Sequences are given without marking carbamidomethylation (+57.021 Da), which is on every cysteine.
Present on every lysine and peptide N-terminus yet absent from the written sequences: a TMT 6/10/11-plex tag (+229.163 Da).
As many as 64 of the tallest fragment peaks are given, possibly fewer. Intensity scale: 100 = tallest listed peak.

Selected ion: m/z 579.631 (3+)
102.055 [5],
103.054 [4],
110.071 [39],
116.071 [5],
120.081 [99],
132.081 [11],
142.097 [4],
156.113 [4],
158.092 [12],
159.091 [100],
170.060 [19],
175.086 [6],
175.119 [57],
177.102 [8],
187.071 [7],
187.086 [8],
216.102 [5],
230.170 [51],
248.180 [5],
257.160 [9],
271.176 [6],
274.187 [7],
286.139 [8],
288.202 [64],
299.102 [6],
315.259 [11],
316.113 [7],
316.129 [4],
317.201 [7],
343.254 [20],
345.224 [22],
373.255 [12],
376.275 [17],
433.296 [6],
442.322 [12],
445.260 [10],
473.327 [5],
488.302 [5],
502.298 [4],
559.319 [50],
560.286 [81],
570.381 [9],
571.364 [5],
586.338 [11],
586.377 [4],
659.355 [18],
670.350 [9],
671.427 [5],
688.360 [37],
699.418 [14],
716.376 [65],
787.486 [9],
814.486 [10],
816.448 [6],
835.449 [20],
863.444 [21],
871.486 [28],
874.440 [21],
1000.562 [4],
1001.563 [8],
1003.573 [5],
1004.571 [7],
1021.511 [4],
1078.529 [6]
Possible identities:
1. SQDVGFWEGEVVR: firm
Modified residues: only the fixed ones; Molecular formula: C75[13C]4H118N19[15N]O24; Theoretical neutral mass: 1735.8732 Da; Intensity explained: 64%; Backbone bonds with an ion: 12 of 12; Taxon: Mus musculus
What each peak is:
* 102.055 = imm. E
* 120.081 = imm. F
* 158.092 = y1-NH3
* 159.091 = imm. W
* 175.119 = y1
* 187.071 = EG internal
* 230.170 = cleaved tag
* 257.160 = y2-NH3
* 274.187 = y2
* 286.139 = GEV internal
* 316.113 = EGE internal
* 316.129 = WE internal
* 317.201 = b1
* 373.255 = y3
* 445.260 = b2
* 502.298 = y4
* 559.319 = y5
* 560.286 = b3
* 659.355 = b4
* 670.350 = y6-H2O
* 688.360 = y6
* 716.376 = b5
* 835.449 = a6
* 863.444 = b6
* 874.440 = y7
* 1021.511 = y8
* 1078.529 = y9

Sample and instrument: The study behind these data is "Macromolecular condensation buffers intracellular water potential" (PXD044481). Sampled organism(s): Mus musculus. Sample details: material: primary lung fibroblasts; tmt channels: control, hypoosmotic, hyperosmotic, low temperature, high temperature (duplicates) mixed in one run. The protease here was trypsin. Instrument used: Q Exactive. Fragmentation used: HCD.